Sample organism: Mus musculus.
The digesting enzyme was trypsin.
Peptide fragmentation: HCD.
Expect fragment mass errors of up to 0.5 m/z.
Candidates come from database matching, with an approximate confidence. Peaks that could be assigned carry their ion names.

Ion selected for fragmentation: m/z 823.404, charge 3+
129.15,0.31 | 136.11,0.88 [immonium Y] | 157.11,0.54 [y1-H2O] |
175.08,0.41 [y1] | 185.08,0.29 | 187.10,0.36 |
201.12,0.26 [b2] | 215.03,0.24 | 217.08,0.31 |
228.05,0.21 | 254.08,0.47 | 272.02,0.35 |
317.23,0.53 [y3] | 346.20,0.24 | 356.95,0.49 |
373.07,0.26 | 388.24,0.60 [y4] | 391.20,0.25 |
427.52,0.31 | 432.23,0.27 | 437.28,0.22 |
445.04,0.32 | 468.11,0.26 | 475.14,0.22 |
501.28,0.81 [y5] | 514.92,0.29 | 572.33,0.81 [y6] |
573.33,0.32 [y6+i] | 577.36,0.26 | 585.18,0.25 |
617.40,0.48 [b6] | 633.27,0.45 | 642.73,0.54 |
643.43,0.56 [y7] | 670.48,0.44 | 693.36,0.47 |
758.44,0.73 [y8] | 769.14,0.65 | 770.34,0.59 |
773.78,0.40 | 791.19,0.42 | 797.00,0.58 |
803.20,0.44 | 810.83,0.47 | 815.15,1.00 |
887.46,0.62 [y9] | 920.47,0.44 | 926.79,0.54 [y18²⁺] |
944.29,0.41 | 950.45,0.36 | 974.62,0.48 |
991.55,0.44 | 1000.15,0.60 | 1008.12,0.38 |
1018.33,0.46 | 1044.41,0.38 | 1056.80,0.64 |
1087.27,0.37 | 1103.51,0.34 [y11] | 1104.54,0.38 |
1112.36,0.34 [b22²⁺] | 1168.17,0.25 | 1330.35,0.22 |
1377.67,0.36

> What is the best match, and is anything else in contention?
{"LSAITMALQYGSESEEDAALAAAR": 0.99}